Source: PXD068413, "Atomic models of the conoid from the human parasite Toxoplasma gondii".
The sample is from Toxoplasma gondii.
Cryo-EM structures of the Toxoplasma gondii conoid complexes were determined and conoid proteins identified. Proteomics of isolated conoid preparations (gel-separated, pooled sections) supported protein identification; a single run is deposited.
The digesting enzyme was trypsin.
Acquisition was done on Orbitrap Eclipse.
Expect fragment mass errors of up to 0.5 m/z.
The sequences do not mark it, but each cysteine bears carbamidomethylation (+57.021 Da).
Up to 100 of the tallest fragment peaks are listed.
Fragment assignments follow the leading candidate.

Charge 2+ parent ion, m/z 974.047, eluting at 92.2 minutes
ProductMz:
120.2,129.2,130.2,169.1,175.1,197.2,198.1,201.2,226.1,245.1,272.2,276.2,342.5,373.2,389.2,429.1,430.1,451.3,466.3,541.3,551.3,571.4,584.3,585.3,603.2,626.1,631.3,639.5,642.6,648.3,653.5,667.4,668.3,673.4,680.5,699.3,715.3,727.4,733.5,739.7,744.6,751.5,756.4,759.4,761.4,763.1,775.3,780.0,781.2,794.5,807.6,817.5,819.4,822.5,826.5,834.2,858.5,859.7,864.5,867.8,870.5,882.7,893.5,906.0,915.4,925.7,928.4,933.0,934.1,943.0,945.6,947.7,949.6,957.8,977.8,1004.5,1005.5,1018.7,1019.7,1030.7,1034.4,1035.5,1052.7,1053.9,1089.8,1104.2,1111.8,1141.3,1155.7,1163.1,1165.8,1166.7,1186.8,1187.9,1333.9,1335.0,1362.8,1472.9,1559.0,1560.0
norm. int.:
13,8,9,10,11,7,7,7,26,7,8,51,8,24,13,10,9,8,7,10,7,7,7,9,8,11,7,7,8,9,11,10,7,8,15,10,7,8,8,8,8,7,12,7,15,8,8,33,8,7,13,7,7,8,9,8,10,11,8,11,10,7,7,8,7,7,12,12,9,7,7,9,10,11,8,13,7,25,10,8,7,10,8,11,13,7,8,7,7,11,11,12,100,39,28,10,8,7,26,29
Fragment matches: y1 +R (175.1) | y2 +P (272.2) | y6 (680.5) | y7 +A (751.5) | y8 +A (822.5) | y10 +PV (1018.7) | y11 +A (1089.8) | y12 +P (1186.8) | y13 +F (1333.9) | y13²⁺ (667.4) | y15 +PQ (1559.0) | y15²⁺ (780.0) | b2 +FQ (276.2) | b3 +I (389.2) | b6 +PQF (761.4) | b7 +P (858.5) | b6-NH3 (744.6) | a6 or y7-H2O (733.5) | y10 iso1 (1019.7) | y12 iso1 (1187.9) | y13 iso1 (1335.0) | y15 iso1 (1560.0)
Candidates:
  FQIPQFPAPVAAPTPLPR - 0.99
Modifications: none
Chemical formula: C94H143N23O22
Calculated monoisotopic mass: 1946.0778 Da
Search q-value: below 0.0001
From protein: Uncharacterized protein (TGME49_211440, A0A125YVG2)
Location: 783-800
Order taken from the database: F1-Q2, P4-Q5, P9-V10, P13-L16